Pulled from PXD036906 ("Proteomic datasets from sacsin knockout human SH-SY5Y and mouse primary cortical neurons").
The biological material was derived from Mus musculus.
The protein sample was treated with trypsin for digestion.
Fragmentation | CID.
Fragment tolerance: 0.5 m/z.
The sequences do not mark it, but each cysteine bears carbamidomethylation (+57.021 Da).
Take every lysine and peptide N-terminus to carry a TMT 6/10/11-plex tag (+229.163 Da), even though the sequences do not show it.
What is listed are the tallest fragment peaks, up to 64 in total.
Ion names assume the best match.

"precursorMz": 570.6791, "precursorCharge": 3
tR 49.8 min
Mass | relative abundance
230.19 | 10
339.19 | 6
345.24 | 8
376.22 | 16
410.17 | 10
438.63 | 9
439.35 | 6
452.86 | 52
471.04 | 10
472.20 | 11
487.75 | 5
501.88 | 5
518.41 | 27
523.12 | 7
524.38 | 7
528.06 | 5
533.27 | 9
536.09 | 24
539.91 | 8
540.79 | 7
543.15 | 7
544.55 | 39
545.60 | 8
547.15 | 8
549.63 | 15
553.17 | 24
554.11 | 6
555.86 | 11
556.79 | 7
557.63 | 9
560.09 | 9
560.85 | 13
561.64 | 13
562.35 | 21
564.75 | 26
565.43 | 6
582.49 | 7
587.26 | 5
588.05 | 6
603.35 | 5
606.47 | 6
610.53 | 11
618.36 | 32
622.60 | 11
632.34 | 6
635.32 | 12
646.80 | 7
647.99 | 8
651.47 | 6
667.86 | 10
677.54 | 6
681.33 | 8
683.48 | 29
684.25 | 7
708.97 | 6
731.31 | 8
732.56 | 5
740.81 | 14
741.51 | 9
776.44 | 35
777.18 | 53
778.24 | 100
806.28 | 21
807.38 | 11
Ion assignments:
- 376.22: y1 +K
- 562.35: y3 +SV
- 806.28: y5 +PF
- 582.49: y6²⁺ +K
- 647.99: y7²⁺ +M
- 683.48: y8²⁺ +A
- 345.24: b1 +D
- 547.15: b3 +AM
- 452.86: b4²⁺ +K
- 618.36: b7²⁺ +PFS
- 667.86: b8²⁺ +V
- 564.75: prec-H2O³⁺
- 807.38: y5 M+1
Proposed sequence: DAMKPFSVK
Confidence in the match: 99%
Error: +0.0 ppm
Backbone bonds with an ion: 7 of 8
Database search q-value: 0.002
Protein's organism: Mus musculus
Residues the ladder does not order: P5-F6